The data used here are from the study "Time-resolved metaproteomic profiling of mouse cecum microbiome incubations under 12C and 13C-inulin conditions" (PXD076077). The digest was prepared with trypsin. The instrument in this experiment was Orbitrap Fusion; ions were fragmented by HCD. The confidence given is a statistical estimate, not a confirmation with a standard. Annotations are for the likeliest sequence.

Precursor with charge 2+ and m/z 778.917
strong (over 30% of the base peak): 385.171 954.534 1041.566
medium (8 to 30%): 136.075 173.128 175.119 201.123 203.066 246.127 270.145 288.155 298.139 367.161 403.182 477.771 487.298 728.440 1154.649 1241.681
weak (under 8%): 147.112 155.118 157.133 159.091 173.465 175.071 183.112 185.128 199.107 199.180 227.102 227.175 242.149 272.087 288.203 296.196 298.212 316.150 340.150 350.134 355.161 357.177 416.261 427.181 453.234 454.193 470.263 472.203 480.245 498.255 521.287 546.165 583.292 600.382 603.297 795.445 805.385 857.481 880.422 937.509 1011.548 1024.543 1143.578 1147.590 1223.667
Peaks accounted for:
y1	175.119
y2	288.203
y3	416.261
y4	487.298
y5	600.382
y6	728.440
y7	857.481
y8	954.534
y8(2+)	477.771
y9	1041.566
y9(2+)	521.287
y10	1154.649
y11	1241.681
b2	203.066
b3	316.150
b4	403.182
b6	603.297
y8-NH3	937.509
y9-NH3	1024.543
y11-H2O	1223.667
b3-H2O	298.139
b4-H2O	385.171
b5-H2O	498.255
a2	175.071
a3	288.155
int(LA-CO)	157.133
int(SI-CO)	173.128
int(SI-H2O)	183.112
int(LA)	185.128
int(PE-CO)	199.107
int(SI)	201.123
int(PE)	227.102
int(QL)	242.149
int(PEQ)	355.161
Assignment: DSISLSPEQLAQLR, confident
Modifications: none | Formula: C66H113N19O24 | Theoretical neutral mass: 1555.8206 Da | Backbone bonds with an ion: 12 of 13 | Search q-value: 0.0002